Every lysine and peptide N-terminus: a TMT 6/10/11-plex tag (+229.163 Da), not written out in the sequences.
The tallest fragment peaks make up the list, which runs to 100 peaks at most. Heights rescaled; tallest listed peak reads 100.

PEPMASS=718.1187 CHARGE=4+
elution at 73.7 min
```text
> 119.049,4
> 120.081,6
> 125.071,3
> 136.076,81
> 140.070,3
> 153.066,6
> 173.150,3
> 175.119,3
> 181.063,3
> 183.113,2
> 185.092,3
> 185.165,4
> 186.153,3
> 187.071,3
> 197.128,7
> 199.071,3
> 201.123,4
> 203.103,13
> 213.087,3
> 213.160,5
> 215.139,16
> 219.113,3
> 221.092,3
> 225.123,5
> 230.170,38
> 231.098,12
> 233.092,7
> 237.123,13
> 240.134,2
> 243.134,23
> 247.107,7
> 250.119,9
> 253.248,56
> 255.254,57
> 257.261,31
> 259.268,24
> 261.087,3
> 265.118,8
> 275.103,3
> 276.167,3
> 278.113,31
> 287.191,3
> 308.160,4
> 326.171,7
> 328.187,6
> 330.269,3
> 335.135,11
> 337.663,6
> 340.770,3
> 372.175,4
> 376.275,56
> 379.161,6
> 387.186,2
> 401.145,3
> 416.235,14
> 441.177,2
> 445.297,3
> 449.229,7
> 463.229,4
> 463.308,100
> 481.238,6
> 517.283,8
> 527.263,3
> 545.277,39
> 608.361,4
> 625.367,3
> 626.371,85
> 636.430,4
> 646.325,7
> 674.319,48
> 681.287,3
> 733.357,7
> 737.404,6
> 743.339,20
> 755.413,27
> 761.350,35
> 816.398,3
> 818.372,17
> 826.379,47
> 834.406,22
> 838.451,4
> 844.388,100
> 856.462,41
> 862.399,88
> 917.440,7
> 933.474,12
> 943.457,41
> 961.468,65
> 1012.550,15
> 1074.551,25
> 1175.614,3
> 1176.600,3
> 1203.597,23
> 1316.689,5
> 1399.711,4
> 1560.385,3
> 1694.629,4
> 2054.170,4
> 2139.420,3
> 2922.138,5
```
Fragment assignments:
y1 +K 376.275
y2 +S 463.308
y3 +Y 626.371
y4 +E 755.413
y5 +T 856.462
y7 +GV 1012.550
y8 +Y 1175.614
b1 +G 287.191
b2 +E 416.235
b3 +E 545.277
b4 +E 674.319
b5 +S 761.350
b6 +T 862.399
b7 +V 961.468
b8 +L 1074.551
b9 +E 1203.597
b10 +L 1316.689
y2-H2O 445.297
y3-H2O 608.361
y4-H2O 737.404
y5-H2O 838.451
b3-H2O 527.263
b5-H2O 743.339
b6-H2O 844.388
b7-H2O 943.457
b11-H2O 1399.711
a3 517.283
a4 646.325
a5 733.357
a6 834.406
a7 933.474
int(TV-H2O) 183.113
int(VL-CO) 185.165
int(LT-H2O) 197.128
int(TV) 201.123
int(TE-CO) 203.103
int(TE-H2O) 213.087
int(VL) 213.160
int(LT) 215.139
int(YG) 221.092
int(LE-H2O) 225.123
int(TE) 231.098
int(TY-CO) 237.123
int(LE) 243.134
int(TY-H2O) 247.107
int(YN-CO) 250.119
int(TY) 265.118
int(YN) 278.113
int(NYG) 335.135
int(TYN) 379.161
int(GVTE) 387.186
int(YNY) 441.177
imm(Y) 136.076
intact tag 230.170
Sequences that fit:
#1 GEEESTVLELTYNYGVTEYSK, probability 0.99
Modifications: only the fixed ones; Chemical formula: C122[13C]8H199N25[15N]2O45; Share of listed intensity explained: 76%; Bonds covered: 17 of 20; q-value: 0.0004; Taxon: Pisum sativum; Precursor neutral mass: 2868.446 Da

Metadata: The sample was obtained from Lathyrus oleraceus subsp. oleraceus. Sample details: material: seed protein isolate. Proteolysis was carried out with trypsin. Acquisition instrument: Q Exactive.